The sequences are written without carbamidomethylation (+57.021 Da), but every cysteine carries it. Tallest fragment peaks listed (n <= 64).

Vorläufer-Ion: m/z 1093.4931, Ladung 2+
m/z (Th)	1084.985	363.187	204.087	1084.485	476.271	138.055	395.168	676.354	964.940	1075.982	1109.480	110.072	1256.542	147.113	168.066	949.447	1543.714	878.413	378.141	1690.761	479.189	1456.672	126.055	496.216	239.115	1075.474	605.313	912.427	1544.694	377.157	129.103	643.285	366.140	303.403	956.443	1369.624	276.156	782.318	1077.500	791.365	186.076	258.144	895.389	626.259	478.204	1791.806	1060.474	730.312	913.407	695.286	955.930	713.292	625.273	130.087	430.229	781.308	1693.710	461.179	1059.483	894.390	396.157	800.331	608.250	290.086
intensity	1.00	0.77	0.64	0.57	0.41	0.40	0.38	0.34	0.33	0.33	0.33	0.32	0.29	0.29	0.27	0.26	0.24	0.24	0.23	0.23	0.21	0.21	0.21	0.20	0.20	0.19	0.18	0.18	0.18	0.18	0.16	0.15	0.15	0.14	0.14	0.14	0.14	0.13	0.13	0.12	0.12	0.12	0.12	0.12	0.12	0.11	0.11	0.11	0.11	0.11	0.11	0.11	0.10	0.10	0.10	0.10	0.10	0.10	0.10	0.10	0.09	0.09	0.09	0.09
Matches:
#1 QEHTFSSLFCASDAEISEK | firm, 99%
Modified residues: only the fixed ones | Theoretical neutral mass: 2184.9634 Da | Mass error: +3.8 ppm | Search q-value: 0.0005 | Residues whose order the peaks leave open: Q1-E2, S12-D13
Matched peaks: 110.072 immonium H, 129.103 y1-H2O, 130.087 y1-NH3, 147.113 y1, 239.115 HT internal, 258.144 y2-H2O, 276.156 y2, 363.187 y3, 377.157 b3-H2O, 378.141 b3-NH3, 395.168 b3, 476.271 y4, 478.204 b4-H2O, 479.189 b4-NH3, 496.216 b4, 605.313 y5, 625.273 b5-H2O, 626.259 b5-NH3, 643.285 b5, 676.354 y6, 713.292 b6-NH3, 730.312 b6, 800.331 b7-NH3, 878.413 y8, 912.427 b8-H2O, 913.407 b8-NH3, 949.447 y9, 955.930 b17^2+, 964.940 y17^2+, 1059.483 b9-H2O, 1060.474 b9-NH3, 1077.500 b9, 1084.485 precursor-H2O^2+, 1084.985 precursor-NH3^2+, 1109.480 y10, 1256.542 y11, 1369.624 y12, 1456.672 y13, 1543.714 y14, 1690.761 y15, 1791.806 y16

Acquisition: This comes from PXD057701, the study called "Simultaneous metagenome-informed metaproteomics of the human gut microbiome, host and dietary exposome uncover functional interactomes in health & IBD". Organisms in this study: Homo sapiens and Mus musculus. Proteins were subjected to digestion with trypsin. Fragment ions were generated by HCD.